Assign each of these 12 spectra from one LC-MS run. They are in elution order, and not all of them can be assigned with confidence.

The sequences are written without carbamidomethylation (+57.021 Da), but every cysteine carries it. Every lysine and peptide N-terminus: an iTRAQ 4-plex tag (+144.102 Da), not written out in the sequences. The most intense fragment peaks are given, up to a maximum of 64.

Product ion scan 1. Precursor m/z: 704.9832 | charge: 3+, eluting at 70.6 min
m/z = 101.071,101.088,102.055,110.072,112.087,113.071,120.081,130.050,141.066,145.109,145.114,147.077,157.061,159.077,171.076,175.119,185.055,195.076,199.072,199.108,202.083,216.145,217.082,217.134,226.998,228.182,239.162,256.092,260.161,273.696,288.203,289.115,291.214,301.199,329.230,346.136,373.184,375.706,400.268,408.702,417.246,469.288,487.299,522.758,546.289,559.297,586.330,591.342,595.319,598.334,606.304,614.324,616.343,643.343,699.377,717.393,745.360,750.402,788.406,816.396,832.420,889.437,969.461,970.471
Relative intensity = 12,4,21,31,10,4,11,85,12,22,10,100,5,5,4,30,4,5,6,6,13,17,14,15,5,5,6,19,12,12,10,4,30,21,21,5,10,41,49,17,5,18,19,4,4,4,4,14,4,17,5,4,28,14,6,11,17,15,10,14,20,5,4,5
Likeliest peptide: REEGEAVEAGDT[+79.9663]PEELR via the M+2 peak
How sure: high
Calculated monoisotopic mass: 2109.9338 Da; Protein: Tyrosine-protein phosphatase non-receptor type 23 (Ptpn23, Q6PB44)
Fragment ions: 175.119 = y1, 288.203 = y2, 417.246 = y3, 546.289 = y4, 643.343 = y5, 559.297 = b3, 745.360 = b5, 373.184 = b5++, 816.396 = b6, 408.702 = b6++, 522.758 = b8++, 969.461 = y9-H3PO4, 788.406 = a6, 102.055 = imm E, 112.087 = imm R-NH3, 145.109 = intact tag, 970.471 = y9-H3PO4 isotope

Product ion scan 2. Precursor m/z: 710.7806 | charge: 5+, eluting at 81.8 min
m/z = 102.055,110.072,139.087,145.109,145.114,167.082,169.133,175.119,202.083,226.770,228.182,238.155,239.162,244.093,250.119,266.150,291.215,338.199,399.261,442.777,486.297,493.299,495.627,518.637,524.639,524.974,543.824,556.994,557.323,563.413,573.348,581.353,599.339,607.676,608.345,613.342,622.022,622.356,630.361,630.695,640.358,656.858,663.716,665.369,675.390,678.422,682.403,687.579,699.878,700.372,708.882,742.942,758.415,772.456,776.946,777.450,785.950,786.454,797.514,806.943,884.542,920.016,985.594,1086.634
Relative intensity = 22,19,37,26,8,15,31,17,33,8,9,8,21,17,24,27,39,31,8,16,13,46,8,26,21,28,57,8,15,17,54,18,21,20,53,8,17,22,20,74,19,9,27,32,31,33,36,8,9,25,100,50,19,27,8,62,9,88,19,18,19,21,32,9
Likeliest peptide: EKEPTKPLESPTS[+79.9663]PVSNETTSSFKK via the M+1 peak
How sure: low
Could also be: EKEPTKPLES[+79.9663]PTSPVSNETTSSFKK via the M+1 peak - very low; EKEPTKPLESPT[+79.9663]SPVSNETTSSFKK via the M+1 peak - very low
The site of the modification is ambiguous.
Protein: A-kinase anchor protein 12 (Akap12, Q9WTQ5)
Fragment ions (best match): 291.215 = y1, 563.413 = y2, 797.514 = y4, 399.261 = y4++, 884.542 = y5, 442.777 = y5++, 985.594 = y6, 493.299 = y6++, 1086.634 = y7, 543.824 = y7++, 608.345 = y8++, 665.369 = y9++, 708.882 = y10++, 758.415 = y11++, 806.943 = y12++, 675.390 = b3, 338.199 = b3++, 573.348 = b6++, 678.422 = b8++, 742.942 = b9++, 495.627 = b9+++, 786.454 = b10++, 524.639 = b10+++, 556.994 = b11+++, 599.339 = y8-H2O++, 656.858 = y9-NH3++, 699.878 = y10-H2O++, 700.372 = y10-NH3++, 777.450 = b10-H2O++, 920.016 = b13-H3PO4++, 202.083 = internal SN, 244.093 = internal NE, 102.055 = imm E, 145.109 = intact tag, 524.974 = b10+++ isotope

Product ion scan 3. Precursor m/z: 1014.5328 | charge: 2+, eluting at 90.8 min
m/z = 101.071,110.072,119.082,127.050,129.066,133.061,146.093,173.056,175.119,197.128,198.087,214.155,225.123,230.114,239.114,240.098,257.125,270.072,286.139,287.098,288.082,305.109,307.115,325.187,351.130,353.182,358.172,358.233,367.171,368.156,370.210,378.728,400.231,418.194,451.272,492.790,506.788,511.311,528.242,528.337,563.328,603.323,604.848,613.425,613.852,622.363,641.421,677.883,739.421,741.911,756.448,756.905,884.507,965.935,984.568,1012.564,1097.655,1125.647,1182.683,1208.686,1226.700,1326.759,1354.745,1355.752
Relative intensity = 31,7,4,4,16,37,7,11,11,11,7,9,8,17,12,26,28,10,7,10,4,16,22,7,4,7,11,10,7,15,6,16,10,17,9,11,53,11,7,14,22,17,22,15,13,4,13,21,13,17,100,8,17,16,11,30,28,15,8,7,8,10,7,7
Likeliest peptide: GRVAIDQQLTQQQLN[+0.9840]GN
How sure: moderate
Could also be: GRVAIDQQLTQQQLNGN[+0.9840] - very low
Protein: PHD finger protein 6 (Phf6, Q9D4J7)
Fragment ions (best match): 133.061 = y1, 305.109 = y3, 418.194 = y4, 358.233 = b2, 528.337 = b4, 641.421 = b5, 756.448 = b6, 884.507 = b7, 1012.564 = b8, 506.788 = b8++, 1125.647 = b9, 563.328 = b9++, 1226.700 = b10, 613.852 = b10++, 1354.745 = b11, 677.883 = b11++, 741.911 = b12++, 173.056 = y2-NH3, 287.098 = y3-H2O, 288.082 = y3-NH3, 511.311 = b4-NH3, 739.421 = b6-NH3, 1208.686 = b10-H2O, 604.848 = b10-H2O++, 613.425 = a5, 984.568 = a8, 1097.655 = a9, 1326.759 = a11, 230.114 = internal TQ, 257.125 = internal QQ, 286.139 = internal LN[+0.9840]G, 358.172 = internal TQQ, 370.210 = internal QQL, 101.071 = imm Q, 1355.752 = b11 isotope

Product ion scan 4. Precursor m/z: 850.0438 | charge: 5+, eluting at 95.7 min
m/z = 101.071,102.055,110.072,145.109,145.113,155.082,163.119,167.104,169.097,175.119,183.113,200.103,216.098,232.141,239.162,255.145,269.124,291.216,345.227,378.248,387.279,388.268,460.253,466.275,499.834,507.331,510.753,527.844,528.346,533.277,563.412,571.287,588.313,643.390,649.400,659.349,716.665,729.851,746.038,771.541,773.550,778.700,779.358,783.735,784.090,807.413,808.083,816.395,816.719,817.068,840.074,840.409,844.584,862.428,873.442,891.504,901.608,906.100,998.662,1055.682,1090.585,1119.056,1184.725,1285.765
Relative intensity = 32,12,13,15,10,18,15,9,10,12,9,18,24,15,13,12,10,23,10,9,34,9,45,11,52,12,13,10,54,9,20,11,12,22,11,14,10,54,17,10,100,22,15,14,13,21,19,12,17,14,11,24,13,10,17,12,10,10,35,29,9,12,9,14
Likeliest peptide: SLDGAAAAESTDRS[+79.9663]PRPTSAPAIAQSQVTEGPGAPIKK via the M+1 peak
How sure: low
Could also be: SLDGAAAAES[+79.9663]TDRSPRPTSAPAIAQSQVTEGPGAPIKK via the M+1 peak - very low; SLDGAAAAESTDRSPRPTS[+79.9663]APAIAQSQVTEGPGAPIKK via the M+1 peak - very low; SLDGAAAAESTDRSPRPTSAPAIAQS[+79.9663]QVTEGPGAPIKK via the M+1 peak - very low
The site of the modification is ambiguous.
Fragment ions (best match): 291.216 = y1, 563.412 = y2, 773.550 = y4, 387.279 = y4++, 844.584 = y5, 901.608 = y6, 998.662 = y7, 499.834 = y7++, 1055.682 = y8, 528.346 = y8++, 1184.725 = y9, 1285.765 = y10, 643.390 = y10++, 232.141 = b1, 345.227 = b2, 460.253 = b3, 588.313 = b5, 659.349 = b6, 778.700 = b22+++, 816.395 = b23+++, 840.074 = b24+++, 891.504 = y15-NH3++, 729.851 = b14-H3PO4++, 155.082 = internal GP, 169.097 = internal AP, 200.103 = internal AQ, 216.098 = internal QS, 101.071 = imm Q, 102.055 = imm E, 145.109 = intact tag, 840.409 = b24+++ isotope

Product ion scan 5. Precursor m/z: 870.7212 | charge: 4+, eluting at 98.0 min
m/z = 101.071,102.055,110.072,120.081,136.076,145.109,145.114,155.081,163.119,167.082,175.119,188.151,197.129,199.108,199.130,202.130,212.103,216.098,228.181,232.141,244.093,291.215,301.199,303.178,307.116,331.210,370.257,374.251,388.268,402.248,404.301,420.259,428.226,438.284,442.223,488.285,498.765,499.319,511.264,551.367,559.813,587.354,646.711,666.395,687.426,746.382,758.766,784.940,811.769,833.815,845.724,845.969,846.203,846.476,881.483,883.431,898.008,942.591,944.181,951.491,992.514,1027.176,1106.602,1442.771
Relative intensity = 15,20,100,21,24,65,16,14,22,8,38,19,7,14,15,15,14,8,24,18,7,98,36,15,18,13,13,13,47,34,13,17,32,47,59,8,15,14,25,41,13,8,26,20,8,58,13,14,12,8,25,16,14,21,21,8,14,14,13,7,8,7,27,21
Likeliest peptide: ASVTQDHIVSKNPKPLGS[+79.9663]PQSQDLFK via the M+2 peak
How sure: high
Calculated monoisotopic mass: 3476.8516 Da; Protein: Cell division cycle-associated protein 2 (Cdca2, Q14B71)
Fragment ions: 291.215 = y1, 438.284 = y2, 551.367 = y3, 666.395 = y4, 881.483 = y6, 1106.602 = y8, 303.178 = b2, 402.248 = b3, 746.382 = b6, 883.431 = b7, 442.223 = b7++, 498.765 = b8++, 784.940 = b12++, 646.711 = b14+++, 1442.771 = y12-H3PO4, 188.151 = a1, 374.251 = a3, 845.724 = p-H3PO4++++, 212.103 = internal NP, 216.098 = internal QS, 244.093 = internal QD, 370.257 = internal PK, 101.071 = imm Q, 110.072 = imm H, 120.081 = imm F, 145.109 = intact tag, 845.969 = p-H3PO4++++ isotope

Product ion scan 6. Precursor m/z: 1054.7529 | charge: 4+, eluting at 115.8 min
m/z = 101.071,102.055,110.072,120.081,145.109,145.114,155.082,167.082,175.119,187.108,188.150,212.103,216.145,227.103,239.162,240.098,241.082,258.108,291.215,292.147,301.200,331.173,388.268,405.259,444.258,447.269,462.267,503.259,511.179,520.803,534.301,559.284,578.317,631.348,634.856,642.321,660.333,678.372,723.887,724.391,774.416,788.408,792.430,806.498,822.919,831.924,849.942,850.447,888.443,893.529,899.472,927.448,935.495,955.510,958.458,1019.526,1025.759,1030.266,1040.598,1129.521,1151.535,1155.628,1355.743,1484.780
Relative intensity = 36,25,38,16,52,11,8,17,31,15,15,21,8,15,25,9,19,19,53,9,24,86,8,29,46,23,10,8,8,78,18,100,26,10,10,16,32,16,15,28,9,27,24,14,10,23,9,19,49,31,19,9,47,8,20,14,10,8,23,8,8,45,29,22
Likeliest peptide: ADLDTLDTKGQESSS[+79.9663]DQEQVDVESIDFSKENK via the M+2 peak
How sure: very low
Could also be: ADLDTLDTKGQES[+79.9663]SSDQEQVDVESIDFSKENK via the M+2 peak - very low; ADLDTLDTKGQESS[+79.9663]SDQEQVDVESIDFSKENK via the M+2 peak - very low
The site of the modification is ambiguous.
Protein: Chromosome alignment-maintaining phosphoprotein 1 (Champ1, Q8K327)
Fragment ions (best match): 291.215 = y1, 405.259 = y2, 534.301 = y3, 806.498 = y4, 893.529 = y5, 447.269 = y5++, 1040.598 = y6, 520.803 = y6++, 1155.628 = y7, 578.317 = y7++, 634.856 = y8++, 1355.743 = y9, 678.372 = y9++, 1484.780 = y10, 792.430 = y11++, 849.942 = y12++, 899.472 = y13++, 216.145 = b1, 331.173 = b2, 444.258 = b3, 559.284 = b4, 660.333 = b5, 888.443 = b7, 631.348 = b9++, 723.887 = b11++, 788.408 = b12++, 831.924 = b13++, 642.321 = b5-H2O, 822.919 = b13-H2O++, 188.150 = a1, 240.098 = internal QE-H2O, 258.108 = internal QE, 101.071 = imm Q, 102.055 = imm E, 120.081 = imm F, 145.109 = intact tag, 724.391 = b11++ isotope, 850.447 = y12++ isotope

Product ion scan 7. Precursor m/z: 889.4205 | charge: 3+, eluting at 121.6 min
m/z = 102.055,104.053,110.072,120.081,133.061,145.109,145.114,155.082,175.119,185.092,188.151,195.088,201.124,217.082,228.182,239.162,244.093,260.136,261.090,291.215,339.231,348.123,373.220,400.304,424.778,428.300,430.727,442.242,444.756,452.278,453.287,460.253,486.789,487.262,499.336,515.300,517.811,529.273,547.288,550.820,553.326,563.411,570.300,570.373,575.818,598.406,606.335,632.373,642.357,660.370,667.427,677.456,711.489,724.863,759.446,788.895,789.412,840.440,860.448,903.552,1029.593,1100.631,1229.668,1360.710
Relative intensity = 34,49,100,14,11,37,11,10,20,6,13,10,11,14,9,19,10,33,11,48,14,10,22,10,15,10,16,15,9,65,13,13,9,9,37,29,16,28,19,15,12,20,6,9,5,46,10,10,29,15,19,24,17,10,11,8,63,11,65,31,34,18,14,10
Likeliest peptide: DLSSLEAMSEMEAGS[+79.9663]PENKK via the M+1 peak
How sure: very high
Calculated monoisotopic mass: 2664.2389 Da; Protein: Terminal uridylyltransferase 7 (Tut7, Q5BLK4)
Fragment ions: 291.215 = y1, 563.411 = y2, 677.456 = y3, 339.231 = y3++, 903.552 = y5, 452.278 = y5++, 260.136 = b1, 373.220 = b2, 460.253 = b3, 547.288 = b4, 660.370 = b5, 789.412 = b6, 860.448 = b7, 486.789 = y6-H3PO4++, 1029.593 = y7-H3PO4, 515.300 = y7-H3PO4++, 1100.631 = y8-H3PO4, 550.820 = y8-H3PO4++, 1229.668 = y9-H3PO4, 1360.710 = y10-H3PO4, 788.895 = y12-H3PO4++, 442.242 = b3-H2O, 529.273 = b4-H2O, 642.357 = b5-H2O, 632.373 = a5, 201.124 = internal LS, 217.082 = internal SE, 244.093 = internal EN, 261.090 = internal EM, 348.123 = internal MSE, 102.055 = imm E, 104.053 = imm M, 145.109 = intact tag

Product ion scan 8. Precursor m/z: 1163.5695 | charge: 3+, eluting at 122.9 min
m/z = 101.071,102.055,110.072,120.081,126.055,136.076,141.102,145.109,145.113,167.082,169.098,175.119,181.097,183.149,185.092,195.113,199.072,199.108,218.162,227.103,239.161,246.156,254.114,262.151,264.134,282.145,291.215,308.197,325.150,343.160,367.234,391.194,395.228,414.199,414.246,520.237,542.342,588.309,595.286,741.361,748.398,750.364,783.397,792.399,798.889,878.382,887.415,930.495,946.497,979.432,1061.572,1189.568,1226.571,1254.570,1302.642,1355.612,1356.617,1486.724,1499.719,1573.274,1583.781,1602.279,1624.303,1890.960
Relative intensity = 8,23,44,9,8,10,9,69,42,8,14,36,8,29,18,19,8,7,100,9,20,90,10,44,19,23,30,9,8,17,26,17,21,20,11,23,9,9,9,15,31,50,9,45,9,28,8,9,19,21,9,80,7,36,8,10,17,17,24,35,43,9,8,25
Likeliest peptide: TPASSS[+79.9663]ETARPSNSPPLPPSLPLTGTAEEESR via the M+1 peak
How sure: low
Could also be: TPASSSETARPSNS[+79.9663]PPLPPSLPLTGTAEEESR via the M+1 peak - very low; TPASSSET[+79.9663]ARPSNSPPLPPSLPLTGTAEEESR via the M+1 peak - very low
The site of the modification is ambiguous.
Protein: Echinoderm microtubule-associated protein-like 4 (Eml4, Q3UMY5)
Fragment ions (best match): 175.119 = y1, 262.151 = y2, 391.194 = y3, 520.237 = y4, 878.382 = y8, 979.432 = y9, 1189.568 = y11, 595.286 = y11++, 1302.642 = y12, 1486.724 = y14, 1583.781 = y15, 792.399 = y15++, 1890.960 = y18, 246.156 = b1, 414.246 = b3, 588.309 = b5, 783.397 = y15-H2O++, 887.415 = b8-H3PO4, 1499.719 = b14-H3PO4, 750.364 = b14-H3PO4++, 798.889 = b15-H3PO4++, 218.162 = a1, 141.102 = internal PA-CO, 167.082 = internal PS-H2O, 169.098 = internal PA, 185.092 = internal PS, 195.113 = internal PP, 264.134 = internal SPP-H2O, 282.145 = internal SPP, 308.197 = internal PPL, 343.160 = internal PASS, 395.228 = internal SPPL, 102.055 = imm E, 145.109 = intact tag

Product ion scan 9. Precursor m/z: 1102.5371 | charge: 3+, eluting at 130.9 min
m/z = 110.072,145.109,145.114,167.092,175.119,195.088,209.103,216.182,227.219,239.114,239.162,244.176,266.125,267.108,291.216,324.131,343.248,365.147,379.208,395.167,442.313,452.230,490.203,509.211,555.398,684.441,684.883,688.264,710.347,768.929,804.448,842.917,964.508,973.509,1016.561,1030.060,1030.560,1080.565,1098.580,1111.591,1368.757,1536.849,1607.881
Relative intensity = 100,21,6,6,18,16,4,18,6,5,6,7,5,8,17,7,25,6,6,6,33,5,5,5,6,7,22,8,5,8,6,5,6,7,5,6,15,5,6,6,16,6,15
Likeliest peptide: VVVLESRPTENPAAHSNLYILAGHENS[+79.9663]Y via the M+1 peak
How sure: high
Calculated monoisotopic mass: 3303.6047 Da; Protein: Mitogen-activated protein kinase kinase kinase kinase 5 (Map4k5, Q8BPM2)
Fragment ions: 244.176 = b1, 343.248 = b2, 442.313 = b3, 555.398 = b4, 684.441 = b5, 1368.757 = b11, 684.883 = b11++, 1536.849 = b13, 768.929 = b13++, 1607.881 = b14, 804.448 = b14++, 973.509 = b17++, 1030.060 = b18++, 1111.591 = b19++, 365.147 = y3-H3PO4, 688.264 = y6-H3PO4, 964.508 = b17-H2O++, 216.182 = a1, 167.092 = internal GH-CO, 195.088 = internal GH, 209.103 = internal AH, 239.114 = internal HE-CO, 266.125 = internal AGH, 267.108 = internal HE, 324.131 = internal GHE, 379.208 = internal LAGH, 395.167 = internal AGHE, 110.072 = imm H, 145.109 = intact tag, 1030.560 = b18++ isotope

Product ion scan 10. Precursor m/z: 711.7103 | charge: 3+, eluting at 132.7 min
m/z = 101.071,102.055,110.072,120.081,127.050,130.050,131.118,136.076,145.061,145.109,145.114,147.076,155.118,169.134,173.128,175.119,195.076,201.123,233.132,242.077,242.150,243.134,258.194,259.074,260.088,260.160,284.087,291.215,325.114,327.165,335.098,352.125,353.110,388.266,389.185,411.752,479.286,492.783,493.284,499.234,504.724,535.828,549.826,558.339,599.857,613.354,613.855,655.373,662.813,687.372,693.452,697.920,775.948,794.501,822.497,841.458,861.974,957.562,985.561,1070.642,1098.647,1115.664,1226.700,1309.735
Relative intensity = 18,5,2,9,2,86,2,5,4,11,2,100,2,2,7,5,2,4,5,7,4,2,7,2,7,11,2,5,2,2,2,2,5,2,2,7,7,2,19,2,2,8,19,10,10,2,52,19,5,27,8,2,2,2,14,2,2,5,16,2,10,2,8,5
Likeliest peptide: LYKEYLQM[+15.9949]LQN[+0.9840]GSLQ
How sure: moderate
Could also be: LYKEYLQM[+15.9949]LQNGSLQ via the M+1 peak - very low
The 1 Da shift has two readings: isotope or deamidation.
Protein: Cysteine--tRNA ligase, cytoplasmic (Cars1, Q9ER72)
Fragment ions (best match): 147.076 = y1, 260.160 = y2, 258.194 = b1, 693.452 = b3, 822.497 = b4, 411.752 = b4++, 985.561 = b5, 493.284 = b5++, 1098.647 = b6, 549.826 = b6++, 1226.700 = b7, 613.855 = b7++, 687.372 = b8++, 130.050 = y1-NH3, 242.150 = y2-H2O, 243.134 = y2-NH3, 1309.735 = b8-CH4SO, 794.501 = a4, 957.562 = a5, 127.050 = internal GS-H2O, 145.061 = internal GS, 173.128 = internal SL-CO, 201.123 = internal SL, 242.077 = internal N[+0.9840]GS-H2O, 260.088 = internal N[+0.9840]GS, 389.185 = internal LQM[+15.9949], 101.071 = imm Q, 102.055 = imm E, 136.076 = imm Y, 145.109 = intact tag

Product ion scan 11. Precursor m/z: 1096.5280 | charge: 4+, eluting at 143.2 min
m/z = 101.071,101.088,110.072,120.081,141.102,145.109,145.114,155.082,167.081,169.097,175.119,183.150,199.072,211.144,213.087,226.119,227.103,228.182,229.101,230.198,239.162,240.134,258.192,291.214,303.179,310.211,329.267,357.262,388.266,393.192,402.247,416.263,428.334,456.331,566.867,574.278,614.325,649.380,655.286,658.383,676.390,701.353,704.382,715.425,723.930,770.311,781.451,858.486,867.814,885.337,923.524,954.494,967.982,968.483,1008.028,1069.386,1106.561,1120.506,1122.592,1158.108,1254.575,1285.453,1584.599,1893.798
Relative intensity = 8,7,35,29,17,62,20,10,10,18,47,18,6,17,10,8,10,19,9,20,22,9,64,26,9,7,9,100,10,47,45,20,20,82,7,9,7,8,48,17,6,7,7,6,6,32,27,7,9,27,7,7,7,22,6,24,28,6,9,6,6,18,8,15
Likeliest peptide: LVVPNKGYSSLDQSPDEKPLVALDTDS[+79.9663]DDDFDMSR via the M+2 peak
How sure: high
Calculated monoisotopic mass: 4380.0722 Da; Protein: Protein FAM219A (Fam219a, Q9D772)
Fragment ions: 175.119 = y1, 393.192 = y3, 655.286 = y5, 770.311 = y6, 885.337 = y7, 258.192 = b1, 357.262 = b2, 456.331 = b3, 723.930 = b11++, 781.451 = b12++, 1069.386 = y9-H3PO4, 1285.453 = y11-H3PO4, 1584.599 = y14-H3PO4, 1893.798 = y17-H3PO4, 658.383 = b10-H2O++, 715.425 = b11-NH3++, 230.198 = a1, 329.267 = a2, 428.334 = a3, 183.150 = internal PL-CO, 211.144 = internal PL, 213.087 = internal PD, 310.211 = internal PLV, 402.247 = internal EK, 614.325 = internal PDEK, 704.382 = internal PNKGY, 101.071 = imm Q, 120.081 = imm F, 145.109 = intact tag

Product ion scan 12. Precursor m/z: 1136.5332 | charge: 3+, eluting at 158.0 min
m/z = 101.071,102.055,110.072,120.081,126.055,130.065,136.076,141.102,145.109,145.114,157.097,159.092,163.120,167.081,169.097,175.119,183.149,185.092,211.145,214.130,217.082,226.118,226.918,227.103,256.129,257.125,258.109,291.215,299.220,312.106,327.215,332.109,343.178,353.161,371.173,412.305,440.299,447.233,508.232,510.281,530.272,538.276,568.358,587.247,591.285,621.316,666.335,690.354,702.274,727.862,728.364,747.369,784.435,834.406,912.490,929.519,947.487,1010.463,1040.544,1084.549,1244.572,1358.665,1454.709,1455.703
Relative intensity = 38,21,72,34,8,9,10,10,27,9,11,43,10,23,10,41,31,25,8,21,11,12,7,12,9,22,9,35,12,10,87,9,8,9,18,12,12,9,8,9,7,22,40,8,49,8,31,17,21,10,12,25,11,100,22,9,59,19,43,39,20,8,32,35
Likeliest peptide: S[+79.9663]LLQSEQQPSWTDDLPLCHLSGVGSASNR via the M+1 peak
How sure: very high
Calculated monoisotopic mass: 3405.5782 Da; Protein: TGF-beta-activated kinase 1 and MAP3K7-binding protein 1 (Tab1, Q8CF89)
Fragment ions: 175.119 = y1, 447.233 = y4, 591.285 = y6, 690.354 = y7, 747.369 = y8, 834.406 = y9, 947.487 = y10, 1084.549 = y11, 1244.572 = y12, 1454.709 = y14, 727.862 = y14++, 312.106 = b1, 538.276 = b3, 666.335 = b4, 1010.463 = b7, 327.215 = b2-H3PO4, 440.299 = b3-H3PO4, 568.358 = b4-H3PO4, 784.435 = b6-H3PO4, 912.490 = b7-H3PO4, 1040.544 = b8-H3PO4, 510.281 = a3, 157.097 = internal GV, 167.081 = internal PS-H2O, 183.149 = internal LP-CO, 185.092 = internal PS, 211.145 = internal LP, 217.082 = internal SE, 226.118 = internal QP, 257.125 = internal QQ, 258.109 = internal EQ, 332.109 = internal TDD, 353.161 = internal PSW-H2O, 371.173 = internal PSW, 508.232 = internal PLCH, 587.247 = internal PSWTD, 621.316 = internal PLCHL, 702.274 = internal PSWTDD, 101.071 = imm Q, 102.055 = imm E, 110.072 = imm H, 159.092 = imm W, 145.109 = intact tag, 728.364 = y14++ isotope, 1455.703 = y14 isotope

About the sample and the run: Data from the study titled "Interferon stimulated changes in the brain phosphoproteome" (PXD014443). Sample species: Mus musculus. Sample details: material: primary astrocytes; extract: singly phosphorylated peptides; fraction: 2. The protease here was trypsin. Instrument | Q Exactive.